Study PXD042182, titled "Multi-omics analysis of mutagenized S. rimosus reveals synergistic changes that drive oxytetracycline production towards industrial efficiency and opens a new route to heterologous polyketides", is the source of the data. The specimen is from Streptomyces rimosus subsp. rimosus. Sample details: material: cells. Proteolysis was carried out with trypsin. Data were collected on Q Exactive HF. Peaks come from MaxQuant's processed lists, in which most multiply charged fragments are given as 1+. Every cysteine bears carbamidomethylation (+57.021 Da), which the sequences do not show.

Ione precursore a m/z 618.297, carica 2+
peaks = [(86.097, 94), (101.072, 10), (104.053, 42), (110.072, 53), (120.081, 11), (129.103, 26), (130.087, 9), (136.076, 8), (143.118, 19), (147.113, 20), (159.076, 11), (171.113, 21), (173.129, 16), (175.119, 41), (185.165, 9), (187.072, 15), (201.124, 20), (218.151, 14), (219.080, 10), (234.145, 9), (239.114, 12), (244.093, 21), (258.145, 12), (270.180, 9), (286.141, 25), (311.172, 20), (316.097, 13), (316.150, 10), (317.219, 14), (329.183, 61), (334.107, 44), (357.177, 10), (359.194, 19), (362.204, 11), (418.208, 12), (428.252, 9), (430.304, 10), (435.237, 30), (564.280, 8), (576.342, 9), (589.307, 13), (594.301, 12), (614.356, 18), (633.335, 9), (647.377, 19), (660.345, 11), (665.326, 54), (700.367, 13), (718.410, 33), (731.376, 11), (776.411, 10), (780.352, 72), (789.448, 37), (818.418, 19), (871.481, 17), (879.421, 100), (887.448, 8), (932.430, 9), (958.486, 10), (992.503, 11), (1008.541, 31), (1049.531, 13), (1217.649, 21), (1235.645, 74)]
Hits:
- TGEVTDPDFVR [tentative]
Observed mass: 1234.579 Da
Interpreted peaks:
| m/z | ion |
|---|---|
| 175.119 | y1 |
| 633.335 | y5 |
| 159.076 | b2 |
| 120.081 | Imm-F |